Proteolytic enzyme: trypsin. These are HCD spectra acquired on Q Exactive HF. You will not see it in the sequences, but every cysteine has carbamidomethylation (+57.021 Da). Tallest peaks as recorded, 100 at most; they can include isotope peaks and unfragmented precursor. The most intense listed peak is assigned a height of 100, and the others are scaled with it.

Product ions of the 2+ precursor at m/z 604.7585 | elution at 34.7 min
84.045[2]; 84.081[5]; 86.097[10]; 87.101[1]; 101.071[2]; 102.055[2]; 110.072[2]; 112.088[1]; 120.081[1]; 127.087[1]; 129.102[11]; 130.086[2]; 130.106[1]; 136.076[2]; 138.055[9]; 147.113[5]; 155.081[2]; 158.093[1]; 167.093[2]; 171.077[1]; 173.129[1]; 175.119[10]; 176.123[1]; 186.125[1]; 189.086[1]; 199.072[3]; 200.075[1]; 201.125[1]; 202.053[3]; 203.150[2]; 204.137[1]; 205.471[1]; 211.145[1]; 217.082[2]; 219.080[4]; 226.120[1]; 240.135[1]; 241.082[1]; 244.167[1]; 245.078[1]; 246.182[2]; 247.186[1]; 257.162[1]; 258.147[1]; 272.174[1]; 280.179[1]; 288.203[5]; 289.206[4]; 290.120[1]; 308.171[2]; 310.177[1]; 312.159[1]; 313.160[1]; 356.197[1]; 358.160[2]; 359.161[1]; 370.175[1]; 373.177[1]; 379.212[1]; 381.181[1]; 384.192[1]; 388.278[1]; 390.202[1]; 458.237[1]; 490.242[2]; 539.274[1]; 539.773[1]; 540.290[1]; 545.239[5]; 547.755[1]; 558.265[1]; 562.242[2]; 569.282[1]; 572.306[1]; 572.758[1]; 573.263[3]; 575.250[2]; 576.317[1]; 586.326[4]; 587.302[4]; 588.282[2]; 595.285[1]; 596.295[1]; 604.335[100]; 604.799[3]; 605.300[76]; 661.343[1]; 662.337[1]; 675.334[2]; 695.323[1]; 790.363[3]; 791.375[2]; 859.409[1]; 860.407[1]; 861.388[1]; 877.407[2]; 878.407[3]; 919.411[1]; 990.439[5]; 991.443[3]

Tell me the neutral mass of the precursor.
It comes to 1207.502 Da, via (m/z − 1.00728) × 2.

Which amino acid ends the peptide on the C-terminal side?
K, that is, lysine.

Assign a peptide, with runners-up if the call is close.
AM[Oxidation]AEDLGDQDK [0.99]

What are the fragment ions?
- 147.113: y1
- 390.202: y3
- 562.242: y5
- 675.334: y6
- 790.363: y7
- 919.411: y8
- 990.439: y9
- 219.080: b2
- 290.120: b3
- 129.102: y1-H2O
- 130.086: y1-NH3
- 373.177: y3-NH3
- 155.081: b2-CH4SO
- 226.120: b3-CH4SO
- 84.045: E-H2O immonium
- 84.081: K-NH3 immonium
- 86.097: L/I immonium
- 101.071: Q immonium
- 102.055: E immonium
- 87.101: L/I immonium M+1
- 130.106: y1-H2O M+1
- 991.443: y9 M+1

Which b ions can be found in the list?
b2 and b3.

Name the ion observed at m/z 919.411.
Peak m/z 919.411 -> y8: the last 8 residues (EDLGDQDK), charge 1+.